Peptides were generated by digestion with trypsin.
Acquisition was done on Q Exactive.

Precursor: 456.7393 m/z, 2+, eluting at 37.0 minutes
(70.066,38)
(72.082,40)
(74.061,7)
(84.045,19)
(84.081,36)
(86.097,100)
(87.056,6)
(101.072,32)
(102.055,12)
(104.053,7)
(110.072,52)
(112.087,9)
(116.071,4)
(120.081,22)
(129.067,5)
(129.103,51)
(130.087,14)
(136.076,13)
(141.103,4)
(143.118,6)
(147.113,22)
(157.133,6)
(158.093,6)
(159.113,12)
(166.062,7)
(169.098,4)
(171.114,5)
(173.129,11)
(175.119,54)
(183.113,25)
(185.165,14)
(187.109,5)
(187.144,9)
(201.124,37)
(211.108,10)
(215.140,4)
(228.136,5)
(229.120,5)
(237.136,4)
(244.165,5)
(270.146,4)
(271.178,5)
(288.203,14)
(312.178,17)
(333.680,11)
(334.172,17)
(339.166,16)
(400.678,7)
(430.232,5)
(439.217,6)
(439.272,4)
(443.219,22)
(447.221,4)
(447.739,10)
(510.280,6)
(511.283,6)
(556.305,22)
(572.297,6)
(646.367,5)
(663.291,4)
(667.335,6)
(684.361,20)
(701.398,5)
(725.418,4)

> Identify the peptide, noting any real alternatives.
EVQLMHR, secure

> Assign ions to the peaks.
72.082 immonium V
84.045 immonium E-H2O
86.097 immonium L/I
101.072 immonium Q
102.055 a(1)
104.053 immonium M
110.072 immonium H
112.087 immonium R-NH3
158.093 y(1)-NH3
175.119 y(1)
201.124 a(2)
211.108 b(2)-H2O
228.136 internal VQ
229.120 b(2)
312.178 y(2)
334.172 y(5)-NH3++
339.166 b(3)-H2O
443.219 y(3)
447.739 precursor-H2O++
556.305 y(4)
667.335 y(5)-NH3
684.361 y(5)

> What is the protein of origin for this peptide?
Lethal(2) giant larvae protein homolog 1 (LLGL1, Q15334, Homo sapiens), residues 781 to 787; it is shared, with other genes numbering 1.

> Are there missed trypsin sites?
Missed cleavages: none.

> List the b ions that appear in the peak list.
b2.

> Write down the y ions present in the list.
y1, y2, y3, y4 and y5.